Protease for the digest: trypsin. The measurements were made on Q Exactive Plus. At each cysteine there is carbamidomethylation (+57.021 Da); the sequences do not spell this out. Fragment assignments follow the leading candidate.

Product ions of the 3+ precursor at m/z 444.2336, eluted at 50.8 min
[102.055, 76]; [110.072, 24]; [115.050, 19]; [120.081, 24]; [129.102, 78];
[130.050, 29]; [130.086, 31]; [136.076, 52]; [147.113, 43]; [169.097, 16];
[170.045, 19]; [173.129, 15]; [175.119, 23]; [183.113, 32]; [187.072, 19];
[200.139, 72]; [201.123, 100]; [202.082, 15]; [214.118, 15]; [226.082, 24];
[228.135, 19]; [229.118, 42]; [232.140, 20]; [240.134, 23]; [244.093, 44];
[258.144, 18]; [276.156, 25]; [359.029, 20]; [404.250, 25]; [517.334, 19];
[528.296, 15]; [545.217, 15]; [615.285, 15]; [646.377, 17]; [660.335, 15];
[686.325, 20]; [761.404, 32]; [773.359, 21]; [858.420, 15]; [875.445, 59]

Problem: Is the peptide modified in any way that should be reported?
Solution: The answer is no.

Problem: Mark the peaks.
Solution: 147.113: y1 +K, 276.156: y2 +E, 404.250: y3 +K, 517.334: y4 +L, 646.377: y5 +E, 761.404: y6 +D, 875.445: y7 +N, 229.118: b2 +VE, 129.102: y1-H2O, 130.086: y1-NH3, 258.144: y2-H2O, 858.420: y7-NH3, 201.123: a2, 102.055: imm(E)

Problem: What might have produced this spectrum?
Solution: VENLNDELKEK 99%

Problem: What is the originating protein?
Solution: Replication protein A1, small (PBANKA_0416600, A0A509ADK8), residues 228 to 238.

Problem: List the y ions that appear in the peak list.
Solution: y1, y2, y3, y4, y5, y6 and y7.

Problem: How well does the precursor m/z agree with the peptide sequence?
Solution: From the calculated m/z, 444.2331, an error of +1.0 ppm follows.